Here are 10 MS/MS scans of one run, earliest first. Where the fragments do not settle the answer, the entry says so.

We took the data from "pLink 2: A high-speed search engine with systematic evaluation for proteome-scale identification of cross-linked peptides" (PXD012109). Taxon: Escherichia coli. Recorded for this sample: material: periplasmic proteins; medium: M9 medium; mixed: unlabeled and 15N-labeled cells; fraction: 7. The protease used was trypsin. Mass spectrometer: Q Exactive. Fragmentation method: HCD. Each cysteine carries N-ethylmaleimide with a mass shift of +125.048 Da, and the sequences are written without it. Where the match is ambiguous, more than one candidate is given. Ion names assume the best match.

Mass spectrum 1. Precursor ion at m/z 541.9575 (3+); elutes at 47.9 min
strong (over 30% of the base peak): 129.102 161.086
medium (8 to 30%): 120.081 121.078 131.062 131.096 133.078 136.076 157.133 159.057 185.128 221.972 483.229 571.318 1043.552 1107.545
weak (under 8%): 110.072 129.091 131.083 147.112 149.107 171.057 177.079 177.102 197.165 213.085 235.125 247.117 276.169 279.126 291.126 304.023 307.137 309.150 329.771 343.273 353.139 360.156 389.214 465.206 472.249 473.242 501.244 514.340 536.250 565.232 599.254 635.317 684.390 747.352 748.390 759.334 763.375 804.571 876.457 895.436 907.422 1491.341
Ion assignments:
147.112	y1 +K
536.250	y5
635.317	y6 +V
748.390	y7 +I
1107.545	y10 +PDF
185.128	b2 +LA
389.214	b4 +GF
876.457	b8
129.102	y1-H2O
472.249	y5-CH4SO
571.318	y6-CH4SO
1043.552	y10-CH4SO
157.133	a2
360.156	internal PDF
120.081	immonium F
Top candidate: LAGFKPDFIVM[+15.9949]NGAK, fairly confident, 95%
Chemical formula: C75H118N18O20S
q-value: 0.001
Source protein: Phosphoenolpyruvate carboxykinase (ATP) (pckA, Q8X733)
Taxon: Escherichia coli
Measured neutral mass: 1622.851 Da

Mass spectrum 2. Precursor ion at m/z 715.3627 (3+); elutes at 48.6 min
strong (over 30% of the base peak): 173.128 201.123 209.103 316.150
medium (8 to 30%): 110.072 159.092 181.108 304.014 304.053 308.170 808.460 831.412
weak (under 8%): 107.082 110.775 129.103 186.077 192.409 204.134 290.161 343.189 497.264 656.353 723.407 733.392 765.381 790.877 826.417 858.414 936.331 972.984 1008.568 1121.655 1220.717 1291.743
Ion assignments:
831.412	y7
656.353	y11^2+
765.381	y13^2+ +AM[+15.9949]
858.414	y14^2+ +W
201.123	b2 +SI
316.150	b3 +D
173.128	a2
159.092	immonium W
Top candidate: SIDLWAM[+15.9949]PVQRPYNPNAR, leaning, 75%
Measured neutral mass: 2143.066 Da

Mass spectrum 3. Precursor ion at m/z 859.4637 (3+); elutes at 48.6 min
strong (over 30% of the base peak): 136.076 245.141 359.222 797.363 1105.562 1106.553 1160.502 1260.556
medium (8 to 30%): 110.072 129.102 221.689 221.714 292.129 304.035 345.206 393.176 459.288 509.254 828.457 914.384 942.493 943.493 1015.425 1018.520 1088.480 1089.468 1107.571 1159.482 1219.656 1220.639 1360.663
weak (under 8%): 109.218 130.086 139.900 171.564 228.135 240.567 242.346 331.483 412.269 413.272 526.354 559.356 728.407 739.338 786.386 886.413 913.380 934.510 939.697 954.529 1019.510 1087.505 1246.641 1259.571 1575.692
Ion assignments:
412.269	y3 +HKK
828.457	y7
942.493	y8 +N
1105.562	y9 +Y
292.129	b3 +AGY
393.176	b4 +T
1018.520	b10
129.102	y1-H2O
130.086	y1-NH3
110.072	immonium H
136.076	immonium Y
943.493	y8 isotope
Top candidate: AGYTADKPLTINLLYNTSDLHKK, fairly confident, 90%
Chemical formula: C116H186N30O36
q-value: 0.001
Source protein: Periplasmic oligopeptide-binding protein OppA (oppA, P23843)
Taxon: Escherichia coli
Measured neutral mass: 2575.369 Da

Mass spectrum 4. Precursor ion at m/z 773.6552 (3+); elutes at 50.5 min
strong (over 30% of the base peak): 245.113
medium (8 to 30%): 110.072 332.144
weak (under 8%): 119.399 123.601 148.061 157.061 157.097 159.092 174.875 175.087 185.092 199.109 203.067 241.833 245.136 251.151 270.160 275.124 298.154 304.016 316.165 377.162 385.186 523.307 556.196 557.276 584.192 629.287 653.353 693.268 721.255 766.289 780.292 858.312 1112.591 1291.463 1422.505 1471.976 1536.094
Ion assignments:
148.061	y1 +E
245.113	y2 +P
332.144	y3 +S
203.067	b2 +SD
584.192	b5 +EDH
721.255	b6 +H
858.312	b7 +H
1291.463	b11
1422.505	b12 +M
780.292	b13^2+ +H
629.287	y5-H2O
556.196	a5
157.097	internal SP-CO
185.092	internal SP
251.151	internal HL
275.124	internal HH
316.165	internal LW[+15.9949]
110.072	immonium H
159.092	immonium W
Top candidate: SDEDHHHGDFNMHLW[+15.9949]LSPE, leaning, 75%; alternatively SDEDHHHGDFNM[+15.9949]HLWLSPE, doubtful, 20%
Source protein: High-affinity zinc uptake system protein ZnuA (znuA, P39172)
Taxon: Escherichia coli
Measured neutral mass: 2317.944 Da

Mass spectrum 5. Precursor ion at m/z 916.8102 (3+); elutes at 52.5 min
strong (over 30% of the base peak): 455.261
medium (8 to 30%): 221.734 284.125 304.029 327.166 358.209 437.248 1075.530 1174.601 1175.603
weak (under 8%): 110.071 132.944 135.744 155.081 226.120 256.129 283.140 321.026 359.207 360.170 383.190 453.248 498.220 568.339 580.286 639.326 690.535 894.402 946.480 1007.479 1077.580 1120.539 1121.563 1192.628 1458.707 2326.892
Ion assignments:
358.209	y4
455.261	y5 +P
568.339	y6 +I
1192.628	y13
453.248	b4
639.326	b5 +W
946.480	b8 +HGL
1075.530	b9 +E
1174.601	b10 +V
1175.603	y13-NH3
155.081	internal PG
226.120	internal PQ
283.140	internal GPQ
284.125	internal PGE
383.190	internal EVPG
498.220	internal PGEVD
110.071	immonium H
Top candidate: TTLHWHGLEVPGEVDGGPQGIIPPGGK, fairly confident, 90%
Chemical formula: C124H190N34O37
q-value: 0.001
Source protein: Multicopper oxidase CueO (cueO, Q8X947)
Taxon: Escherichia coli
Measured neutral mass: 2747.409 Da

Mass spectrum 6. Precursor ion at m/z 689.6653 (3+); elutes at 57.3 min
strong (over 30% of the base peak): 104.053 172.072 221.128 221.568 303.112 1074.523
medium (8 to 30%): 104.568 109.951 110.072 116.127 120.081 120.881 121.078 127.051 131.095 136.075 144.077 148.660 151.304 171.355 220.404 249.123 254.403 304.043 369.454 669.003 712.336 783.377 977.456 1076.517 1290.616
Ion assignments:
712.336	y6
783.377	y7 +A
977.456	y9 +GH
1074.523	y10 +P
172.072	b2 +NG
303.112	b3 +M
144.077	a2
221.128	internal TF-CO
249.123	internal TF
104.053	immonium M
110.072	immonium H
120.081	immonium F
Top candidate: NGMITFLDTPGHAAFTSMR, fairly confident, 90%
Chemical formula: C90H139N25O27S2
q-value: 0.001
Source protein: Translation initiation factor IF-2 (infB, P0A706)
Taxon: Escherichia coli
Measured neutral mass: 2065.974 Da

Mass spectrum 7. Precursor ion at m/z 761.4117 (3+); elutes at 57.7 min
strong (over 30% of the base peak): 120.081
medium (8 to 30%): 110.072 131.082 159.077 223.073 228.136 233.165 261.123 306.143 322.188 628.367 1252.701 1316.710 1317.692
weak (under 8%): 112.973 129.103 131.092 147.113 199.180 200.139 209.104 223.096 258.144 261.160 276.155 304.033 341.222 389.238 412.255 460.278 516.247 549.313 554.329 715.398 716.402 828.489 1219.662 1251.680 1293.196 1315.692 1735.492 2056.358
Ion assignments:
147.113	y1 +K
276.155	y2 +E
389.238	y3 +L
460.278	y4 +A
628.367	y6 +PA
715.398	y7 +S
828.489	y8 +I
1315.692	y13
159.077	b2 +SA
306.143	b3 +F
129.103	y1-H2O
258.144	y2-H2O
516.247	b5-NH3
131.082	a2
200.139	internal IN-CO
209.104	internal AH
228.136	internal IN
233.165	internal FI-CO
261.160	internal FI
322.188	internal LAH
412.255	internal NILA
110.072	immonium H
120.081	immonium F
Top candidate: SAFINILAHPATAM[+15.9949]ISPAALEK, fairly confident, 90%
Chemical formula: C103H168N26O30S
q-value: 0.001
Source protein: Glutathione-binding protein GsiB (gsiB, Q8X6V9)
Taxon: Escherichia coli
Measured neutral mass: 2281.213 Da

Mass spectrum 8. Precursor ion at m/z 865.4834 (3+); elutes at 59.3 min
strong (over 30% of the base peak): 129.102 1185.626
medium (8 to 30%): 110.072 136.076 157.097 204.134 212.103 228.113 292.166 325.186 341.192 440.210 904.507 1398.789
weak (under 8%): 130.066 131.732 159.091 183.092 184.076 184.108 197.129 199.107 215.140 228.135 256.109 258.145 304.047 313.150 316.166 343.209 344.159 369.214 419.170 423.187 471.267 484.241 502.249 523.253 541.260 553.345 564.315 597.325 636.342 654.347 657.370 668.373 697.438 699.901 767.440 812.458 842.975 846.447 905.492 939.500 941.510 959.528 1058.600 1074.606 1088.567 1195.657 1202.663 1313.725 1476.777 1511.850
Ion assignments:
204.134	y2 +GK
341.192	y3 +H
553.345	y5 +LV
668.373	y6 +D
767.440	y7 +V
904.507	y8 +H
1074.606	y10 +GL
1202.663	y11 +Q
1398.789	y13 +PV
699.901	y13^2+
157.097	b2 +GV
258.145	b3 +T
1185.626	y11-NH3
564.315	b6-H2O
905.492	b18-H2O^2+
129.102	a2
184.108	internal PN-CO
197.129	internal PV
199.107	internal TP
212.103	internal PN
215.140	internal TI
228.135	internal NL
313.150	internal TPN
325.186	internal PNL
541.260	internal PNLDT
654.347	internal PNLDTI
110.072	immonium H
Top candidate: GVTPNLDTITALPVQGLHVDLVHGK, confident, 99%
Chemical formula: C116H192N32O35
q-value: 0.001
Source protein: 5-methyltetrahydropteroyltriglutamate--homocysteine methyltransferase (metE, Q8X8L5)
Taxon: Escherichia coli
Measured neutral mass: 2593.428 Da

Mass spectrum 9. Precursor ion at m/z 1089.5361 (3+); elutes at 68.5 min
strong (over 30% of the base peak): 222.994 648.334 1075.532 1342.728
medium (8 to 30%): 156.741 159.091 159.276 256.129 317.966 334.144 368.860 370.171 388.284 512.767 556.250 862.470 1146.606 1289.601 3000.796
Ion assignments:
648.334	y6
862.470	y8 +TL
1146.606	y11 +ANV
1342.728	y13 +PV
334.144	b3 +M[+15.9949]VS
1075.532	b10
256.129	internal SPA
370.171	internal PTGN
556.250	internal PTGNW
159.091	immonium W
Top candidate: M[+15.9949]VSPAFQNAIPTGNWMYPVANVTLPAGFEK, tentative, 60%
Measured neutral mass: 3265.586 Da

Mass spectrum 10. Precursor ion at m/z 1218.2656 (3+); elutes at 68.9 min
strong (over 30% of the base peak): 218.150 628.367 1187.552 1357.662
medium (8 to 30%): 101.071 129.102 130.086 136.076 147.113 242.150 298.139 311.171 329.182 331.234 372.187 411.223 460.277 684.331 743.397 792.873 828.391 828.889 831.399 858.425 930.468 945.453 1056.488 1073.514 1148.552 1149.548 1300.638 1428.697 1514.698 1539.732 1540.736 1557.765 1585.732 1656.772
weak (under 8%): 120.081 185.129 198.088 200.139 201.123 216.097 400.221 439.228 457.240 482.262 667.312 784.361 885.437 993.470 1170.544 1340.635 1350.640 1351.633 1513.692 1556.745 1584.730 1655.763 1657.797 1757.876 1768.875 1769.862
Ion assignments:
147.113	y1 +K
218.150	y2 +A
331.234	y3 +I
460.277	y4 +E
628.367	y6 +PA
743.397	y7 +D
858.425	y8 +D
945.453	y9 +S
1073.514	y10 +Q
1187.552	y11 +N
1300.638	y12 +L
1357.662	y13 +G
1428.697	y14 +A
1556.745	y15 +Q
372.187	b3 +KQD
684.331	b7
831.399	b8 +F
930.468	b9 +V
1350.640	b12 +W[+31.9898]TT
1513.692	b13 +Y
1584.730	b14 +A
792.873	b14^2+
1655.763	b15 +A
828.391	b15^2+
129.102	y1-H2O
130.086	y1-NH3
200.139	y2-H2O
201.123	y2-NH3
1056.488	y10-NH3
1340.635	y13-NH3
1539.732	y15-NH3
1540.736	y29-NH3^2+
120.081	b2-H2O^2+
784.361	b14-NH3^2+
185.129	internal AL
198.088	internal QS-H2O
216.097	internal QS
242.150	internal LQ
298.139	internal PAE
311.171	internal LQS-H2O
329.182	internal LQS
400.221	internal ALQS
411.223	internal PAEI
457.240	internal QSLQ
482.262	internal PAEIA
101.071	immonium Q
136.076	immonium Y
828.889	b15^2+ isotope
1351.633	b12 isotope
1514.698	b13 isotope
1585.732	b14 isotope
1656.772	b15 isotope
Top candidate: KQDPSGAFVW[+31.9898]TTYAALQSLQAGLNQSDDPAEIAK, fairly confident, 90%
Chemical formula: C160H246N42O56
Measured neutral mass: 3651.775 Da